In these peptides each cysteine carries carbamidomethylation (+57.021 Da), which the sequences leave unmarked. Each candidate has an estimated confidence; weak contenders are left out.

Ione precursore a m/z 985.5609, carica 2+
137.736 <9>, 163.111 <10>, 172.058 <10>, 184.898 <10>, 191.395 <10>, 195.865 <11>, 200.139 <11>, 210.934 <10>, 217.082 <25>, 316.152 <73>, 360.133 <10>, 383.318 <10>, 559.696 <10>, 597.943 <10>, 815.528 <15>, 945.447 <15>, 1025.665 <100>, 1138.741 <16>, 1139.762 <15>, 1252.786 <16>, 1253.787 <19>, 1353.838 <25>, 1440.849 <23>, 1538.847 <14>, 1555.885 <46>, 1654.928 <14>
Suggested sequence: TDVVDSTNLPILELLSLK (confidence 99%)
Formula: C88H152N20O30 | Theoretical neutral mass: 1969.0983 Da | From protein: WD repeat-containing protein JIP5 (JIP5, Q06214) | Taxon: Saccharomyces cerevisiae | Precursor neutral mass: 1969.107 Da
What each peak is: 217.082: b2, 316.152: b3, 815.528: y7, 945.447: b9, 1025.665: y9, 1138.741: y10, 1252.786: y11, 1253.787: y11 isotope, 1353.838: y12, 1440.849: y13, 1538.847: y14-NH3, 1555.885: y14

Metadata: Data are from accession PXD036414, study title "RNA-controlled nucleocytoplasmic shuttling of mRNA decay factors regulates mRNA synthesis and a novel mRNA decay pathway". Species of origin: Saccharomyces cerevisiae. The sample: treatment: anti-FLAG pull-down (bait Xrn1-FLAG); extract: SDS-PAGE in-gel tryptic digest. Proteolysis: trypsin. Recorded with HCD fragmentation (instrument: Q Exactive).